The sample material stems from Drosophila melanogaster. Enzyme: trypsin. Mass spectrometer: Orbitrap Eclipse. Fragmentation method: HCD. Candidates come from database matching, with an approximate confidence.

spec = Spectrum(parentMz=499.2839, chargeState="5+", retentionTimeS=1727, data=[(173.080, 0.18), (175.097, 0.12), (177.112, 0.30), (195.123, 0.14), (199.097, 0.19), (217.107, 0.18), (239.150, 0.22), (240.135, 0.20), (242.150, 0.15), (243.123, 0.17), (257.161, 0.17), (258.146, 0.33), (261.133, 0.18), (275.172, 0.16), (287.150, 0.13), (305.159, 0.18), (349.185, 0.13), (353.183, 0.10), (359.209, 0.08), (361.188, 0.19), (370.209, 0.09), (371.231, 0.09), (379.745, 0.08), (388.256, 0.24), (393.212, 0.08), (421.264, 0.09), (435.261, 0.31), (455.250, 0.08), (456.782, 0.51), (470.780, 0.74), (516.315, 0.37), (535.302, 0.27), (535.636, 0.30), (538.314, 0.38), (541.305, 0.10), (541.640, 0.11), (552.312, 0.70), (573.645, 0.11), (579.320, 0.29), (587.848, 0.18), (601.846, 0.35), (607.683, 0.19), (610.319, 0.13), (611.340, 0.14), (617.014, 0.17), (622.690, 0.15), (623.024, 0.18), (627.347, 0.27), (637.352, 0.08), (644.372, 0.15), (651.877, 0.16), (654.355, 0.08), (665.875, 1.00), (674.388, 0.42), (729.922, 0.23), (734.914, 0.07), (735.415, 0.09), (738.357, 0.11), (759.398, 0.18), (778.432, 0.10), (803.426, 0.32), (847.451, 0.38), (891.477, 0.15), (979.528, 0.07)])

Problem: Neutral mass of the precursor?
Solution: 2491.383 Da, which is the difference m/z − 1.00728 multiplied by 5.

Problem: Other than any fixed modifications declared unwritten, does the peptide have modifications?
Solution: No.

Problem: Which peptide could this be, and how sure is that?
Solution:
- AMRRLIQAYVQKYNLQQLQK - near certain

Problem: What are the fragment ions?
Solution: 242.150 is IQ internal, 257.161 is y2-H2O, 258.146 is b4++, 275.172 is y2, 370.209 is LQQ internal, 371.231 is b6++, 388.256 is y3, 435.261 is b7++, 470.780 is b8++, 516.315 is y4, 541.305 is b13+++, 541.640 is b13+++ M+1, 552.312 is b9++, 579.320 is b14+++, 601.846 is b10++, 611.340 is b5-NH3, 617.014 is b15+++, 627.347 is y5-NH3, 637.352 is y10-NH3++, 644.372 is y5, 665.875 is b11++, 729.922 is b12++

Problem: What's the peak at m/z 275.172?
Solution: The ion observed at m/z 275.172 is y2. It represents the last 2 residues (QK), charge 1+.

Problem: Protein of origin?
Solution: Vitellogenin-3 (Yp3, P06607), residues 140 to 159 (other genes whose proteins hold it: 1).